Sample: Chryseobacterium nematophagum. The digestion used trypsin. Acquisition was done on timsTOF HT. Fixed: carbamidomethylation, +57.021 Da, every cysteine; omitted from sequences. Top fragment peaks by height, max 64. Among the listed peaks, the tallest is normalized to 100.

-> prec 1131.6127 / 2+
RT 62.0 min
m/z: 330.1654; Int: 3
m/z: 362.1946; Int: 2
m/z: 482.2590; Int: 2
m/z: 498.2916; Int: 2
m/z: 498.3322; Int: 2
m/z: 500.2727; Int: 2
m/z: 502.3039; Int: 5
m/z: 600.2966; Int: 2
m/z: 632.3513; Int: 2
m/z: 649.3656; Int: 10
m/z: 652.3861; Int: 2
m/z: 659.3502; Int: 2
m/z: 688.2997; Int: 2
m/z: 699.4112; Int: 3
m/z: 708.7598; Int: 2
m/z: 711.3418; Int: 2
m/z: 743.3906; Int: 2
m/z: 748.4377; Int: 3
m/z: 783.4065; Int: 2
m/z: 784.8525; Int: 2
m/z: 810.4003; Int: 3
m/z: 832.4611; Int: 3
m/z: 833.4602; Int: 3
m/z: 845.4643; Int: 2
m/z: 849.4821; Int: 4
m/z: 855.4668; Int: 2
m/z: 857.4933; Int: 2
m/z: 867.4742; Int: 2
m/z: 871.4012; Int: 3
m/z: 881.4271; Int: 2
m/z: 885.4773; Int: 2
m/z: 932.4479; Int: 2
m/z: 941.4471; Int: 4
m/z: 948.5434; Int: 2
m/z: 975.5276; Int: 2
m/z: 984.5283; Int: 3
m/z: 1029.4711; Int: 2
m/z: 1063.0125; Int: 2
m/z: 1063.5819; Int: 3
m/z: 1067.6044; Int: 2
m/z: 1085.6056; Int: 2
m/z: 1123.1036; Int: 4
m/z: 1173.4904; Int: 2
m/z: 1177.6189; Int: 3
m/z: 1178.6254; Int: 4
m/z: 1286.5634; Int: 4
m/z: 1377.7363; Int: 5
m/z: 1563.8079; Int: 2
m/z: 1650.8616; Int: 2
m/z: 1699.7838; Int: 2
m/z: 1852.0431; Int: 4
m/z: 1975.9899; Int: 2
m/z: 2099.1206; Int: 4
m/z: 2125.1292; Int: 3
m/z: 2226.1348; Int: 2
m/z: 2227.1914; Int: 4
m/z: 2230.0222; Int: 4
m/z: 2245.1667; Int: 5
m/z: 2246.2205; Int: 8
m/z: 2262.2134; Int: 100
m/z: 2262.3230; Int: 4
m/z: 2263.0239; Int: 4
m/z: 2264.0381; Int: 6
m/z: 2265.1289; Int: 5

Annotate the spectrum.
502.3039 is y4; 649.3656 is y5 +F; 748.4377 is y6 +V; 849.4821 is y7 +T; 948.5434 is y8 +V; 1063.5819 is y9 +D; 1177.6189 is y10 +N; 1377.7363 is y12 +TV; 1563.8079 is y13 +W; 1650.8616 is y14 +S; 498.3322 is b5; 699.4112 is b7 +NS; 885.4773 is b8 +W; 1085.6056 is b10 +TV; 632.3513 is y5-NH3; 832.4611 is y7-NH3; 867.4742 is b8-H2O; 1067.6044 is b10-H2O; 2099.1206 is b19-NH3; 857.4933 is a8; 1123.1036 is parent-NH3²⁺; 2262.2134 is parent; 1178.6254 is y10 isotope

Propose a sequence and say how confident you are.
LGLITNSWTVNDVTVFNQLK
ID confidence: 99%

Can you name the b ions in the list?
b5, b7, b8 and b10.

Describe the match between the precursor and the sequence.
By calculation the m/z is 1131.6101, which means an error of +2.3 ppm.

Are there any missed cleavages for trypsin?
Count: 0.